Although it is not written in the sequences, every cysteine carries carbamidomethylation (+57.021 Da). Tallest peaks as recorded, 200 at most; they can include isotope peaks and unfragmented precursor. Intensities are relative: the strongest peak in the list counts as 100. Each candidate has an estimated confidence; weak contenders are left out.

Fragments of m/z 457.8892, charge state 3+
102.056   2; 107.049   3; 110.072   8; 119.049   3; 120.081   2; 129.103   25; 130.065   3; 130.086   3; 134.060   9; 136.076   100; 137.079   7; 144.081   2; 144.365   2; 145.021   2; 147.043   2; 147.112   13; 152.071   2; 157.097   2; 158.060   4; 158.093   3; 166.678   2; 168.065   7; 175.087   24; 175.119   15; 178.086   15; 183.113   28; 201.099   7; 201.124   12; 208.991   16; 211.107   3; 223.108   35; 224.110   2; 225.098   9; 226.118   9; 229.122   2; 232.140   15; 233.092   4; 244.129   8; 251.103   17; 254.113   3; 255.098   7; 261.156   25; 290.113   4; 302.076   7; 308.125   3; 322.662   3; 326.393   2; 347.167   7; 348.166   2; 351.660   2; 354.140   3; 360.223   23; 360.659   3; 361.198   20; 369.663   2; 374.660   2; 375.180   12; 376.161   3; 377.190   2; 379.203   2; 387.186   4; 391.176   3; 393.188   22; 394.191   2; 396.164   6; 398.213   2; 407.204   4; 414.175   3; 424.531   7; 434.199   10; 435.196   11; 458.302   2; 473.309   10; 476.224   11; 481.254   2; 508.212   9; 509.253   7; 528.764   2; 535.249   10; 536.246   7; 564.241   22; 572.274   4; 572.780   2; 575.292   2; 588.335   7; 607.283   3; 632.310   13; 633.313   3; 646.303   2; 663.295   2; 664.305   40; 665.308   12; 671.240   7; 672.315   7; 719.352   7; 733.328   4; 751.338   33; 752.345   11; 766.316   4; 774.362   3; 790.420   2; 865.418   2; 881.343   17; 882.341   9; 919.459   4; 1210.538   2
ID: EVSHEW(+15.99)DLVNK
Confidence in the match: 90%
Share of listed intensity explained: 24%
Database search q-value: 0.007
Neutral mass: 1370.646 Da
Fragment ions:
| m/z | ion |
|---|---|
| 102.056 | a(1) |
| 110.072 | imm H |
| 129.103 | y(1)-H2O |
| 130.086 | y(1)-NH3 |
| 147.112 | y(1) |
| 201.124 | a(2) |
| 211.107 | b(2)-H2O |
| 229.122 | b(2) |
| 244.129 | y(2)-NH3 |
| 261.156 | y(2) |
| 354.140 | int. SHE |
| 360.223 | y(3) |
| 435.196 | b(4)-H2O |
| 473.309 | y(4) |
| 528.764 | y(8) 2+ |
| 564.241 | b(5)-H2O |
| 572.274 | y(9) 2+ |
| 572.780 | y(9) 2+ iso1 |
| 588.335 | y(5) |
| 766.316 | b(6)-H2O |
| 790.420 | y(6) |
| 881.343 | b(7)-H2O |
| 882.341 | b(7)-H2O iso1 |
| 919.459 | y(7) |

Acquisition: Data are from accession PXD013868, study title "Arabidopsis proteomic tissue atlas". Sample species: Arabidopsis thaliana. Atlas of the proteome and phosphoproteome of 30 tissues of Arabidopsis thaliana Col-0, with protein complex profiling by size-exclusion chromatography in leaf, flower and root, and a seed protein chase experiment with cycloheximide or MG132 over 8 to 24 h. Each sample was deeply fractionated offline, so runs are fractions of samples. The sample: strain: Columbia-0; genotype: wild type. enzyme=trypsin. Fragment spectra were generated by HCD and measured on Q Exactive HF.